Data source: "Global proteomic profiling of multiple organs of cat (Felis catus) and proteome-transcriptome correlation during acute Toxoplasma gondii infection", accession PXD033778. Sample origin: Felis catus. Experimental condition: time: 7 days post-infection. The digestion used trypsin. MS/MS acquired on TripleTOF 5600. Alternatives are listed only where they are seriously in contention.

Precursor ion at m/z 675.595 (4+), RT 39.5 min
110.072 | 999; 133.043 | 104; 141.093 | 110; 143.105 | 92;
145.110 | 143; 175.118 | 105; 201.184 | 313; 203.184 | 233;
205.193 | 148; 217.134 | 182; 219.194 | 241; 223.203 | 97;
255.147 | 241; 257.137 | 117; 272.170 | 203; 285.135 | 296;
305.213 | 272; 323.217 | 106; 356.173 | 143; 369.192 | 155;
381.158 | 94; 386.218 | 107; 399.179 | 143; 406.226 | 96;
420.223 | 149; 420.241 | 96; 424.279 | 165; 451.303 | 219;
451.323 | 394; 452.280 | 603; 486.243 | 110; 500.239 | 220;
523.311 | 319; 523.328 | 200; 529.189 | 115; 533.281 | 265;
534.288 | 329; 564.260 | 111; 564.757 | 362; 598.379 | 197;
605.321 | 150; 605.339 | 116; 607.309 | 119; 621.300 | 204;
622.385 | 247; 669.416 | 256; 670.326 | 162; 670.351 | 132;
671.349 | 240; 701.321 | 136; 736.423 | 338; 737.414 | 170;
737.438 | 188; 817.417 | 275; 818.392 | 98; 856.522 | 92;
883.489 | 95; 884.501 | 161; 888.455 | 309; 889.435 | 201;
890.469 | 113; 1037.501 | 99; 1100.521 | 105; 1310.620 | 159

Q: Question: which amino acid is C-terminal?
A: Lysine, symbol K.

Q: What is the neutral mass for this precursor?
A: 2698.351 Da, found by subtracting 1.00728 from the m/z and multiplying the difference by 4.

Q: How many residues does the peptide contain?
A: 18 residues in total.

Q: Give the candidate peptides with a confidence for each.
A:
1) (itraq8)-GWGPHC(cam)EIC(cam)PFQGTVAFK(itraq8): 99%

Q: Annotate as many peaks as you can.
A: immonium H = 110.07, immonium C(cam) = 133.04, b5^2 = 420.22, y1 = 451.32, b6^2 = 500.24, b7^2 = 564.76, y2 = 598.38, b3 = 605.34, b8^2 = 621.30, y3 = 669.42, precursor-NH3^4 = 671.35, b9^2 = 701.32

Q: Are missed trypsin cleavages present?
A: It has none.

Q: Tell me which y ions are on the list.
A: y1, y2 and y3.